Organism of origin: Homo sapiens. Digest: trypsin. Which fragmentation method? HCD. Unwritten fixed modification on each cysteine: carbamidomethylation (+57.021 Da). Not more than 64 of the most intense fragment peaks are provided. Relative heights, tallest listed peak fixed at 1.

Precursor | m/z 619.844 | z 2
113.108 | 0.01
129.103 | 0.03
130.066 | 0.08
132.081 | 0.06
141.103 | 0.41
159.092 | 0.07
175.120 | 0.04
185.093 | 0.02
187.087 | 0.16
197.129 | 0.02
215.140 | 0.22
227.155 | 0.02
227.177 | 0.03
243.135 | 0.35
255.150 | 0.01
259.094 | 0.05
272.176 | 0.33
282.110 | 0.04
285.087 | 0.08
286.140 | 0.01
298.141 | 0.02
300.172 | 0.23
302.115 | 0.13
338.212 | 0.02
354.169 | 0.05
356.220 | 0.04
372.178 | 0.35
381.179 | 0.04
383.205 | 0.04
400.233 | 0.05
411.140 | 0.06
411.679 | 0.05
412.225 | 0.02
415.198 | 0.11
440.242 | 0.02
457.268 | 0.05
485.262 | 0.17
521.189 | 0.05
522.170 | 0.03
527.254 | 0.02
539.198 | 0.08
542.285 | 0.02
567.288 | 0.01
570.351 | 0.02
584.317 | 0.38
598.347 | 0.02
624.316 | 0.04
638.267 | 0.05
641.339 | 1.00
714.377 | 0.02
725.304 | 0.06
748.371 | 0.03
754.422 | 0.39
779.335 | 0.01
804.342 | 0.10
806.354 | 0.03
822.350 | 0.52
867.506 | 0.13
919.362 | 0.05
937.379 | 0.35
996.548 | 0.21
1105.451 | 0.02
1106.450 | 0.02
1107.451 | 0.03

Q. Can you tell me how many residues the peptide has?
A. Length: 11 residues.

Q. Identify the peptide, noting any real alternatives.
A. {"LQ(+0.98)ELLGPSPQR": 0.98}

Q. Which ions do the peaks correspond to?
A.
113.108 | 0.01 none
129.103 | 0.03 none
130.066 | 0.08 none
132.081 | 0.06 none
141.103 | 0.41 none
159.092 | 0.07 none
175.120 | 0.04 y1
185.093 | 0.02 int PS
187.087 | 0.16 none
197.129 | 0.02 none
215.140 | 0.22 a2
227.155 | 0.02 none
227.177 | 0.03 int LL
243.135 | 0.35 b2
255.150 | 0.01 none
259.094 | 0.05 int Q(+0.98)E
272.176 | 0.33 none
282.110 | 0.04 none
285.087 | 0.08 none
286.140 | 0.01 none
298.141 | 0.02 none
300.172 | 0.23 none
302.115 | 0.13 none
338.212 | 0.02 none
354.169 | 0.05 b3-H2O
356.220 | 0.04 int ELL
372.178 | 0.35 b3
381.179 | 0.04 none
383.205 | 0.04 y3-NH3
400.233 | 0.05 y3
411.140 | 0.06 none
411.679 | 0.05 none
412.225 | 0.02 none
415.198 | 0.11 none
440.242 | 0.02 none
457.268 | 0.05 a4
485.262 | 0.17 b4
521.189 | 0.05 none
522.170 | 0.03 none
527.254 | 0.02 none
539.198 | 0.08 none
542.285 | 0.02 none
567.288 | 0.01 y5-NH3
570.351 | 0.02 a5
584.317 | 0.38 y5
598.347 | 0.02 b5
624.316 | 0.04 y6-NH3
638.267 | 0.05 none
641.339 | 1.00 y6
714.377 | 0.02 none
725.304 | 0.06 none
748.371 | 0.03 none
754.422 | 0.39 y7
779.335 | 0.01 none
804.342 | 0.10 none
806.354 | 0.03 none
822.350 | 0.52 none
867.506 | 0.13 y8
919.362 | 0.05 none
937.379 | 0.35 none
996.548 | 0.21 y9
1105.451 | 0.02 none
1106.450 | 0.02 none
1107.451 | 0.03 none

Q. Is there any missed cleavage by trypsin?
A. No, none.